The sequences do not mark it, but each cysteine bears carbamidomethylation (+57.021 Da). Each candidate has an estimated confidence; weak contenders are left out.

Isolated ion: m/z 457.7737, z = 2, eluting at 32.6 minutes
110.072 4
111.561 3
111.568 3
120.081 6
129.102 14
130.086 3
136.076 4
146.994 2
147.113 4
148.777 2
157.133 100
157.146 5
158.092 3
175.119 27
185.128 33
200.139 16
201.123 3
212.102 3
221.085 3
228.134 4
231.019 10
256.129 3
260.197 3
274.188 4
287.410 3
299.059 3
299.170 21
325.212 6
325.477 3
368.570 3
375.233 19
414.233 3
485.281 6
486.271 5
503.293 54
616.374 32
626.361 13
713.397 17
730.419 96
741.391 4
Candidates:
1. AINLQTVR	0.99
Elemental formula: C39H71N13O12; Calculated mass: 913.5345 Da; Precursor mass error: -1.8 ppm; Explained intensity: 80%; Bonds covered: 6 of 7; Protein match: Mucolipin-3 (MCOLN3, Q8TDD5); Residues: 224-231; Species: Homo sapiens
Peak annotations: 157.133: a2 | 158.092: y1-NH3 | 175.119: y1 | 185.128: b2 | 200.139: int IN-CO | 201.123: int TV | 228.134: int IN | 274.188: y2 | 299.170: b3 | 375.233: y3 | 485.281: y4-H2O | 486.271: y4-NH3 | 503.293: y4 | 616.374: y5 | 713.397: y6-NH3 | 730.419: y6

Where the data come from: Organism(s): Homo sapiens. Digestion was done with trypsin. The technique used to fragment the peptides was HCD.